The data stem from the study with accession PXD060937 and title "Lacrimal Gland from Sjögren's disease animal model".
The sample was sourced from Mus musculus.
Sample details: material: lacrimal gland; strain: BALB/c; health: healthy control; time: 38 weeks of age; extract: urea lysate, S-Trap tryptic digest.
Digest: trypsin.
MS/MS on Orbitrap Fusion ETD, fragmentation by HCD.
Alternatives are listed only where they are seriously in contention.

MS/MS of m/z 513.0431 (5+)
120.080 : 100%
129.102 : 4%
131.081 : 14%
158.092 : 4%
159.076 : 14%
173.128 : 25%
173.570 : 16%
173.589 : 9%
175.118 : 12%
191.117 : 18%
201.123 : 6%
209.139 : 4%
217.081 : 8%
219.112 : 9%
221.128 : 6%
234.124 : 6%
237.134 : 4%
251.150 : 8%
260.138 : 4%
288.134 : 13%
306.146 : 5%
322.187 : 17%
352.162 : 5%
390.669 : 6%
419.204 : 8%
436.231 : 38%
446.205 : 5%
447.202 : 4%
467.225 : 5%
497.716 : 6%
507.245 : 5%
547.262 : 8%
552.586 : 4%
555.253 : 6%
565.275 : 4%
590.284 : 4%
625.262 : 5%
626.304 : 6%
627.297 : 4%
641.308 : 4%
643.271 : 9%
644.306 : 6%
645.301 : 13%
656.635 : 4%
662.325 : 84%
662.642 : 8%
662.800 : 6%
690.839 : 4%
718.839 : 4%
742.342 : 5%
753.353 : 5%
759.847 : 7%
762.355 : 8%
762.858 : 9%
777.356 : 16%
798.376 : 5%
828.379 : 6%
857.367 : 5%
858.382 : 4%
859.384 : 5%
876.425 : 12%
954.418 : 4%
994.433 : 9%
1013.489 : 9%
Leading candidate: GTFASLSELHC[Methylthio]DKLHVDPENFR (near certain, 99%)
Modified residues: methylthio (MMTS) blocking on C11
Theoretical neutral mass: 2560.1839 Da
Mass error: -1.9 ppm
Share of listed intensity explained: 74%
Bonds covered: 13 of 21
Measured neutral mass: 2560.179 Da
Order not fixed by the main ion series: G1-T2, A4-E8, C11-L14
Ion assignments: 120.08 -> F immonium; 662.33 -> y(5); 436.23 -> y(3); 173.13 -> int(SL-28); 191.12 -> int(FA-28); 322.19 -> y(2); 777.36 -> y(6); 159.08 -> b(2); 131.08 -> a(2); 645.30 -> y(5)-17; 288.13 -> b(3)-18; 175.12 -> y(1); 876.43 -> y(7); 1013.49 -> y(8); 219.11 -> int(FA); 251.15 -> int(LH); 419.20 -> y(3)-17; 547.26 -> y(4)-18; 217.08 -> int(SE); 759.85 -> y(12)(2+); 828.38 -> y(13)(2+); 644.31 -> y(5)-18; 201.12 -> int(SL); 859.38 -> y(7)-17; 446.21 -> b(5)-18; 352.16 -> int(HVD); 507.25 -> y(8)(2+); 467.23 -> int(SELH); 306.15 -> b(3); 565.28 -> y(4); 552.59 -> y(13)(3+); 590.28 -> y(14)(3+); 209.14 -> int(HV-28); 158.09 -> y(1)-17; 237.13 -> int(HV)